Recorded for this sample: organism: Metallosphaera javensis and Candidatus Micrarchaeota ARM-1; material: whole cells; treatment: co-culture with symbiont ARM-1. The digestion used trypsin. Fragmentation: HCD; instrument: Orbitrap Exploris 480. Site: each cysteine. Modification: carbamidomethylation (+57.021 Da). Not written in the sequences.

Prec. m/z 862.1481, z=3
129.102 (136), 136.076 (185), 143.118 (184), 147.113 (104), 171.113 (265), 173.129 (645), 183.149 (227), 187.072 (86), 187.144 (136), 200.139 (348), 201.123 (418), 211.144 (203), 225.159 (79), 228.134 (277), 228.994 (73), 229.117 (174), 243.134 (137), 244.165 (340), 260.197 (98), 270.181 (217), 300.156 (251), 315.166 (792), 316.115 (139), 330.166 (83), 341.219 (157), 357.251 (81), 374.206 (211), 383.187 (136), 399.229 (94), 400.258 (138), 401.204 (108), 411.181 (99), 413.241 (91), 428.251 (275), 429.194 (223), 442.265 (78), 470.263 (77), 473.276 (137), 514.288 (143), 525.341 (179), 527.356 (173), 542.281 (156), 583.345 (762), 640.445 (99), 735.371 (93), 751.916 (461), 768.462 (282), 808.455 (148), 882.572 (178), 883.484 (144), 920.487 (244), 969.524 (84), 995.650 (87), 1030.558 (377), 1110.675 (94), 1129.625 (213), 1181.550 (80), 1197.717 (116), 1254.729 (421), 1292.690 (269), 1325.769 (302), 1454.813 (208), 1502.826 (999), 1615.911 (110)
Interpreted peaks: y1 147.11, y2 260.20, y5 583.35, y7 768.46, y8 883.48, y9 1030.56, y10 1129.63, y11 1292.69, y13 1502.83, y13++ 751.92, y14 1615.91, y14++ 808.46, b2 201.12, b3 315.17, b4 428.25, b9 969.52, y1-H2O 129.10, a2 173.13, a4 400.26, GI-CO internal 143.12, GI internal 171.11, IP-CO internal 183.15, EG internal 187.07, NL-CO internal 200.14, IP internal 211.14, NL internal 228.13, LE internal 243.13, EGI internal 300.16, EEG internal 316.12, NLL internal 341.22, PIY internal 374.21, EGII internal 413.24, NLLE internal 470.26, PIYV internal 473.28, PIYVFD internal 735.37, imm. Y 136.08
Proposed peptides:
1. TVNLLEEGIIPIYVFDGKPPELK (prob. 99%)
Chemical formula: C122H194N26O35
Calculated monoisotopic mass: 2583.4200 Da
Error: +1.0 ppm
Bonds covered: 13 of 22
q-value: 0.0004
Neutral mass: 2583.422 Da
Order taken from the database: T1-V2, L5-I9, P11-I12, G17-K18, P19-E21